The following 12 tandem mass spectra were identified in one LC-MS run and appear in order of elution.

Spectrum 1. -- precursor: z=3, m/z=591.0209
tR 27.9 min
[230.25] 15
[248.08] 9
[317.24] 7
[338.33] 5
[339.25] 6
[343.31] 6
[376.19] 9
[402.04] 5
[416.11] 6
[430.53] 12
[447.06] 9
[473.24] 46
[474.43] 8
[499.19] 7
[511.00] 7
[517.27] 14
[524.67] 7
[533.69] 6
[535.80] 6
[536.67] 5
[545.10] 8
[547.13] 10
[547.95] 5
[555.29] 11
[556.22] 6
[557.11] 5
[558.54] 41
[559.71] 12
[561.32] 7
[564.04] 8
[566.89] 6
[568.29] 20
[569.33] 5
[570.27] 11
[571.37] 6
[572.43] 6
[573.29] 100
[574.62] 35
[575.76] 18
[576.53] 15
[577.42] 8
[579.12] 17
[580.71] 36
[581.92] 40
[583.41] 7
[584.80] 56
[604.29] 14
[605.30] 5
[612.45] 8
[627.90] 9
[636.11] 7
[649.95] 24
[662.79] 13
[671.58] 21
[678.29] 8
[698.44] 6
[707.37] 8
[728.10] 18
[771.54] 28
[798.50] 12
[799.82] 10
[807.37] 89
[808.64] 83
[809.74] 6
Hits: {"(+229.16)-SLSSPPSSK(+42.01)RPK(+229.16)": 0.99}
Assigned peaks:
584.80 y8++
473.24 y2
649.95 b10++
671.58 y10++
728.10 y11++
604.29 b4
517.27 b3
798.50 b6
627.90 y9++
376.19 y1
474.43 y2 13C
317.24 b1
535.80 y7++
698.44 b11++
605.30 b4 13C

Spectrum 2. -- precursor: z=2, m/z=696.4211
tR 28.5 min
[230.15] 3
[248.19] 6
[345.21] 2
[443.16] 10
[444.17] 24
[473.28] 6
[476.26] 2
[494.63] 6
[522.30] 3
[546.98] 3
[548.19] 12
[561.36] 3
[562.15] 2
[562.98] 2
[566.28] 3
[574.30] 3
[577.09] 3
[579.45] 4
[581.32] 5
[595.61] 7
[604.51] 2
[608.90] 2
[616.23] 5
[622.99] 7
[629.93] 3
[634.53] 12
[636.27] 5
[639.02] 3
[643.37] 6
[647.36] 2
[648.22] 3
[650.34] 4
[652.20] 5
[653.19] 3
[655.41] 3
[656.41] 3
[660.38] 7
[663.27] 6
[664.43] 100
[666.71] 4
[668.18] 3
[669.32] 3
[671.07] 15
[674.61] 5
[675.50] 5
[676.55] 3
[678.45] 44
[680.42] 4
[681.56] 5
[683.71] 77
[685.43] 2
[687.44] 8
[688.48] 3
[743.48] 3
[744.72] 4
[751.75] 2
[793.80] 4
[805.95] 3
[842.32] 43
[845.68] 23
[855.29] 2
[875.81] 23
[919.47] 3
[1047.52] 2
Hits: {"(+229.16)-M(+15.99)VATTK(+42.01)PK(+229.16)": 0.90}
Assigned peaks:
845.68 y5
687.44 precursor-H2O++
473.28 y2
643.37 y3
919.47 b6
648.22 b4
476.26 b2

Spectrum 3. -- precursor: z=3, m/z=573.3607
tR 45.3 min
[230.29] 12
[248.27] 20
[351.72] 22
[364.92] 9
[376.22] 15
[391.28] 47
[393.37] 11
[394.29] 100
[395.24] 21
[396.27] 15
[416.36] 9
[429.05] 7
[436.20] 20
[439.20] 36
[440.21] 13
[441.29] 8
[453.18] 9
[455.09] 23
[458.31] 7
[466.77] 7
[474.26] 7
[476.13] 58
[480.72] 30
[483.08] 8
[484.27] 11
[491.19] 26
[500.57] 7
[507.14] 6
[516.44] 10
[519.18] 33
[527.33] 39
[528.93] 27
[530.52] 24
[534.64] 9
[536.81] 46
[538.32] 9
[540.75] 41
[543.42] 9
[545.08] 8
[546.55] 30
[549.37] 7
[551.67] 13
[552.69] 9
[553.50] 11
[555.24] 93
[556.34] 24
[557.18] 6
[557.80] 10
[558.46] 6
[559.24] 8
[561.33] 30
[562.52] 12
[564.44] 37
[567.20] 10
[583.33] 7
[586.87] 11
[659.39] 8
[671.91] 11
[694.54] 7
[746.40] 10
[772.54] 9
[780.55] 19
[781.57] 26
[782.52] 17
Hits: {"(+229.16)-K(+229.16)DEEVLK(+42.01)K(+229.16)": 0.90}
Assigned peaks:
480.72 b4++
546.55 y2
530.52 b5++
351.72 b2++
376.22 y1
586.87 b6++
671.91 b7++
416.36 b3++
659.39 y3

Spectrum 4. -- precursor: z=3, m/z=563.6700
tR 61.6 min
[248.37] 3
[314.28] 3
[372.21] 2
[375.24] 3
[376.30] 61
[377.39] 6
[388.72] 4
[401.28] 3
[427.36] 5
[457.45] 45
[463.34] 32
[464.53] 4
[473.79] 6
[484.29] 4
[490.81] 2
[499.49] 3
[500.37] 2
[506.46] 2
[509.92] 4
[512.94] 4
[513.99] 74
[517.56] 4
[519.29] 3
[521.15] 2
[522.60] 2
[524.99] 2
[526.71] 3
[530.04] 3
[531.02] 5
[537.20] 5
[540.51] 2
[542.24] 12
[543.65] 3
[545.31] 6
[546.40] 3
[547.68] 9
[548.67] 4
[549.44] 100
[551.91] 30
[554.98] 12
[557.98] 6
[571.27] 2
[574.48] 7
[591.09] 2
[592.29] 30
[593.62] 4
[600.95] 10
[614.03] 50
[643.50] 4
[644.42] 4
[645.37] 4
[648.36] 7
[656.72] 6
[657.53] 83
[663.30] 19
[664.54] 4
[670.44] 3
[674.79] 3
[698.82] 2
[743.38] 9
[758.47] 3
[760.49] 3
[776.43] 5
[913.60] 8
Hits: {"(+229.16)-ASNAAVK(+42.01)LAESK(+229.16)": 0.99}
Assigned peaks:
549.44 b9++
657.53 b11++
513.99 b8++
376.30 y1
614.03 b10++
457.45 b7++
463.34 y2
592.29 y3
663.30 y4
743.38 b6
913.60 b7
377.39 y1 13C
473.79 y6++
776.43 y5
645.37 y4-H2O
644.42 b5
464.53 y2 13C
484.29 b3-H2O
758.47 y5-H2O

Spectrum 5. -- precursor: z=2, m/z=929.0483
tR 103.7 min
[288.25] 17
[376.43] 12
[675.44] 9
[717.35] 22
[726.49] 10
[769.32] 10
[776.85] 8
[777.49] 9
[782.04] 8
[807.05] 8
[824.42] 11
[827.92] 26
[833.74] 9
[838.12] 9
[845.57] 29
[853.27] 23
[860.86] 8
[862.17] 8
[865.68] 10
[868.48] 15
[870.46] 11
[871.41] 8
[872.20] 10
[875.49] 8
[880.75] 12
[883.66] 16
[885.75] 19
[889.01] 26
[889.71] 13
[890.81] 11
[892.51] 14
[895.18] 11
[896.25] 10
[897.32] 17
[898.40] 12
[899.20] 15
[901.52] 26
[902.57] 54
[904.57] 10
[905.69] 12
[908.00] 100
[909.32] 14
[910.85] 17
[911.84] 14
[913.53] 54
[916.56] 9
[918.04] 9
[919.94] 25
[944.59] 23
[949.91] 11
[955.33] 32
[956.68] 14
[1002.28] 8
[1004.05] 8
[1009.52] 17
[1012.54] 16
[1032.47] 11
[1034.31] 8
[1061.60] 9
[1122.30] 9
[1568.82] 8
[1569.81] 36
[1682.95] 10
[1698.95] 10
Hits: {"(+229.16)-FNALK(+42.01)VPVPEDK(+229.16)": 0.90}
Assigned peaks:
913.53 y6
845.57 b5
919.94 precursor-H2O++
944.59 b6
717.35 y4
1012.54 y7
376.43 y1
675.44 b4

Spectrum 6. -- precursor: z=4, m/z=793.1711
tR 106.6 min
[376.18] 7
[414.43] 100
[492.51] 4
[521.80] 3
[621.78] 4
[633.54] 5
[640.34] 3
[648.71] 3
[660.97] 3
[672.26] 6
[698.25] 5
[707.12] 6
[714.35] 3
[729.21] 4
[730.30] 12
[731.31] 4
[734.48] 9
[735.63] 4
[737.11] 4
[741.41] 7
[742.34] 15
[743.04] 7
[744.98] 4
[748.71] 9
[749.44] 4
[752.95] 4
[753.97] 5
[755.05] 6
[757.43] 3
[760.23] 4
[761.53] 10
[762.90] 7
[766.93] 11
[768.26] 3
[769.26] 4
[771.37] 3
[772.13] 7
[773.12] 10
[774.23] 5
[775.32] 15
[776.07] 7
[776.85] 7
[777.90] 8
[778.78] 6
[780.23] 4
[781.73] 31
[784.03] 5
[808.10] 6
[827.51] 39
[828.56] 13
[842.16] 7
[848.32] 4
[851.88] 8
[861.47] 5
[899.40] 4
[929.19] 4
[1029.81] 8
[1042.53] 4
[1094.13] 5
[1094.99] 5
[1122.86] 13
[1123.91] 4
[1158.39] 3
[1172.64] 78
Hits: {"(+229.16)-QPSGDSGLAAETSAISQDLEGVPPSK(+42.01)K(+229.16)": 0.90}
Assigned peaks:
414.43 y5++
827.51 y5
742.34 b14-H2O++
828.56 y5 13C
1122.86 b21++
730.30 y4
376.18 y1
1042.53 b9
731.31 y4 13C
714.35 b5

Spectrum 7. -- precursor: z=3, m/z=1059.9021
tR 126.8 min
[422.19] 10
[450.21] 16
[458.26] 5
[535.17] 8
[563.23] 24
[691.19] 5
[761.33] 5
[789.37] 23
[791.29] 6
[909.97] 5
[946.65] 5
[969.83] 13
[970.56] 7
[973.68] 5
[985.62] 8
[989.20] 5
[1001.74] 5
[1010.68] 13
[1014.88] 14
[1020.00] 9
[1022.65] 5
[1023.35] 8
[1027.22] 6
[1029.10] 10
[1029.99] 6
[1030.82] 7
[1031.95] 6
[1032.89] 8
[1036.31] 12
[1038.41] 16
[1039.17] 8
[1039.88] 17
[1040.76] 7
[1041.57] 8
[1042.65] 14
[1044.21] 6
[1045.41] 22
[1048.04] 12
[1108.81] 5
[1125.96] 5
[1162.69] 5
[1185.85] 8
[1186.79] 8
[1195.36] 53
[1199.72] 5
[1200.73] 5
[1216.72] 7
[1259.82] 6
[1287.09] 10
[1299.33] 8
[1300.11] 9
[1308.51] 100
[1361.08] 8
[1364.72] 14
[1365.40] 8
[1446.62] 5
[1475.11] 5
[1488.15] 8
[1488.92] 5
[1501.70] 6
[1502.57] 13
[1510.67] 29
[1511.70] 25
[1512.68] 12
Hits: {"(+229.16)-GYLPEPVTVTWNSGTLTNGVRTFPSVR": 0.90}
Assigned peaks:
1308.51 y24++
1195.36 y22++
563.23 b3
789.37 b5
450.21 b2
1364.72 y25++
1502.57 b26++
422.19 a2
1287.09 b22++
1023.35 b17++
1299.33 y24-H2O++
1361.08 b23++
985.62 b7
1259.82 y23++
946.65 y17++
458.26 y4

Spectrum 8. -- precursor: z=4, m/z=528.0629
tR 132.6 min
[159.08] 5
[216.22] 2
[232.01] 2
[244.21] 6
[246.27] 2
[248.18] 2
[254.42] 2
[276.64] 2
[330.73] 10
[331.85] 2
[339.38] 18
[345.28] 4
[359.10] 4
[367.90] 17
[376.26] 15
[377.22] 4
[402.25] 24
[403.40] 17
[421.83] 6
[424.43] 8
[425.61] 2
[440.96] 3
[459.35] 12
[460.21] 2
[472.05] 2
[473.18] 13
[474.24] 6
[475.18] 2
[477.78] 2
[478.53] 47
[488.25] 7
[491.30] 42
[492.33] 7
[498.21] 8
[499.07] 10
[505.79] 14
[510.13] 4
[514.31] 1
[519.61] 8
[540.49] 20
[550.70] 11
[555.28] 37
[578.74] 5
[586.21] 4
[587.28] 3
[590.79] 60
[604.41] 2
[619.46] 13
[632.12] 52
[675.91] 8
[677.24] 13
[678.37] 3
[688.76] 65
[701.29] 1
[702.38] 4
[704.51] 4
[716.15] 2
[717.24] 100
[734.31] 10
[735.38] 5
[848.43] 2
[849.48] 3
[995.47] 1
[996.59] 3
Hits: {"(+229.16)-RPFGVSLLYIGWDK(+229.16)": 0.90}
Assigned peaks:
717.24 b11++
688.76 b10++
632.12 b9++
491.30 y2
339.38 y3++
367.90 y4++
376.26 y1
505.79 y6++
473.18 y2-H2O
677.24 y3
550.70 b8++
734.31 y4
424.43 y5++
492.33 y2 13C
735.38 y4 13C
159.08 imm W
377.22 y1 13C
678.37 y3 13C

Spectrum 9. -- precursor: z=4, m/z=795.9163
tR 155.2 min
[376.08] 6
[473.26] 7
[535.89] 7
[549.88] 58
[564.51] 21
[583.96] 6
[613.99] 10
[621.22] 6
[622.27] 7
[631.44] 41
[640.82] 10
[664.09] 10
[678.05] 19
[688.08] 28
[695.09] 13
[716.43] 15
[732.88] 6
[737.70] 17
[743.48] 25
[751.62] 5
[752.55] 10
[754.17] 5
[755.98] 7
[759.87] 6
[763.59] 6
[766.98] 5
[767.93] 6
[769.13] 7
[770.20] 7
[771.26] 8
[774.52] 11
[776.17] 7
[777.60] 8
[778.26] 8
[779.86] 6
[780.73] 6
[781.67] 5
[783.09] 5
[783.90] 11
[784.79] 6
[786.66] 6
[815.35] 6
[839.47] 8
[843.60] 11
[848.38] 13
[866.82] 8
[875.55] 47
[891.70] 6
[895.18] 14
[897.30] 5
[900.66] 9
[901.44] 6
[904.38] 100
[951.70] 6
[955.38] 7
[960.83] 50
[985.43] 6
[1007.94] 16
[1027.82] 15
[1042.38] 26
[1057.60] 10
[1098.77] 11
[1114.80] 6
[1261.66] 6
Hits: {"(+229.16)-DPEDQGNLYIGYTMQVGSFILHPK(+229.16)": 0.99}
Assigned peaks:
904.38 y14++
549.88 b8++
960.83 y15++
875.55 y13++
631.44 b9++
688.08 b10++
1042.38 y16++
743.48 y11++
564.51 y8++
678.05 y10++
716.43 b11++
1027.82 b16++
895.18 y14-H2O++
848.38 b13++
695.09 y16+++
1098.77 y17++
613.99 y9++
640.82 y15+++
839.47 b13-H2O++
473.26 y2
535.89 y7++
985.43 b7
1261.66 b9

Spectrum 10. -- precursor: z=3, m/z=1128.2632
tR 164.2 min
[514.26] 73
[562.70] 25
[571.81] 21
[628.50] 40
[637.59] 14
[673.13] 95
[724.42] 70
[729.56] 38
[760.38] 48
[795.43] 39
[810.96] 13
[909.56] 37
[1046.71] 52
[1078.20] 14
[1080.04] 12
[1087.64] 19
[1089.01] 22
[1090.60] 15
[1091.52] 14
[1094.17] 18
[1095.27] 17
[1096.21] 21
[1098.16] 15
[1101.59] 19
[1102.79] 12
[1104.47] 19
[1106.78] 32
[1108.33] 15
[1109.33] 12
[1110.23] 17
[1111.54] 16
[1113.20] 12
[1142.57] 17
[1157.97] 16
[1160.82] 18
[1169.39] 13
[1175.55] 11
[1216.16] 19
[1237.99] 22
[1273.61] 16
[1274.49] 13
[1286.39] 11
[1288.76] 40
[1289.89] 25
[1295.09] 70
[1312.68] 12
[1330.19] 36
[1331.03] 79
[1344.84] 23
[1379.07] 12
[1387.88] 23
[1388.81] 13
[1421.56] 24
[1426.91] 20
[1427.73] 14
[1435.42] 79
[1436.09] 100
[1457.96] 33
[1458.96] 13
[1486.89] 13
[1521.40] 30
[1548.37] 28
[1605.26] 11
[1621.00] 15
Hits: {"(+229.16)-IC(+57.02)GLSPTTTLAIYFEVVNQHNAPIPQGGR": 0.99}
Assigned peaks:
673.13 b11++ or b4
1435.42 b24++
514.26 y5
724.42 y7
1295.09 b21++
1046.71 y10
760.38 b5
1288.76 y12
795.43 y8
909.56 y9
1330.19 b22++
1457.96 b12
1289.89 y12 13C
1387.88 y13
1344.84 b11
1237.99 b20++
1096.21 b18-H2O++
1160.82 b9
1273.61 b10
1621.00 b13
1169.39 b19++
1388.81 y13 13C
1274.49 b10 13C
1458.96 b12 13C
1486.89 y14
1379.07 b23++
1312.68 y24++
1605.26 b28++

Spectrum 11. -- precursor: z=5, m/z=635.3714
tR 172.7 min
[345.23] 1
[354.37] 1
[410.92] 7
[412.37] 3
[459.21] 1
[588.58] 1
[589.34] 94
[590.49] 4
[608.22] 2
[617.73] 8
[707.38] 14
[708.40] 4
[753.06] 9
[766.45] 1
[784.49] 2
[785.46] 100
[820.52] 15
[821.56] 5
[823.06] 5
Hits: {"(+229.16)-GYGTVIPPQASLVFHVLLIDVHNPK(+229.16)": 0.90}
Assigned peaks:
785.46 y19+++
820.52 b6
707.38 b5 or b12++
753.06 y18+++
410.92 b6++
412.37 y5++

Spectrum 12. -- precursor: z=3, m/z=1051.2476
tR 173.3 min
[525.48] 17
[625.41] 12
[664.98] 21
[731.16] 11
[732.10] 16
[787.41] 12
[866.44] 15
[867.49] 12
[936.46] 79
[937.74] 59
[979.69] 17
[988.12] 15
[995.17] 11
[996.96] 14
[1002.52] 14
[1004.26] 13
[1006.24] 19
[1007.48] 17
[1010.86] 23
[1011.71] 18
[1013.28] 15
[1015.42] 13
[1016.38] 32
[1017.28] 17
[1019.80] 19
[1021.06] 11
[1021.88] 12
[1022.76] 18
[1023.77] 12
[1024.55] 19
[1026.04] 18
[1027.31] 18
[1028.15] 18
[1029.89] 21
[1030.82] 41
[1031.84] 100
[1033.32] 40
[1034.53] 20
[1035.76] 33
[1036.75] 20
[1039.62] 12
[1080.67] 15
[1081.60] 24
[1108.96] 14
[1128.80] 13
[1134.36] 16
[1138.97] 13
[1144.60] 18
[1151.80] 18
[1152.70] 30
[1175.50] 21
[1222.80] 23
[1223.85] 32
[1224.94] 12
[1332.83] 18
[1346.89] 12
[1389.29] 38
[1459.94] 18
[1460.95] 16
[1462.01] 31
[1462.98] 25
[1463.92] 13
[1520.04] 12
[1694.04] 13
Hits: {"(+229.16)-EEATFELPSLLSSGPAAAATLQLTVLHR": 0.90}
Assigned peaks:
936.46 b6
1462.01 y14
1462.98 y14 13C
1222.80 y11
1332.83 y26++
1151.80 y10
1459.94 b11
979.69 y8
1460.95 b11 13C
1080.67 y9
866.44 y7
1108.96 y22++
1346.89 b10 or y13-H2O
625.41 y5

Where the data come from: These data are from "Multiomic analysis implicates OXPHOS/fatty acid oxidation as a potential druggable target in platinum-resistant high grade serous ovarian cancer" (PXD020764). The sample originates from Homo sapiens. Recorded for this sample: material: cells; health: high grade serous ovarian cancer; extract: acetyl-lysine peptide enrichment (acetylome); multiplexed conditions: cell line pairs (platinum-sensitive and resistant), carboplatin 8 h, 24 h or vehicle, plus bridge channel. Proteins were cut into peptides with trypsin. Mass spectrometer Orbitrap Fusion, fragmentation CID. Expect fragment mass errors of up to 0.5 m/z.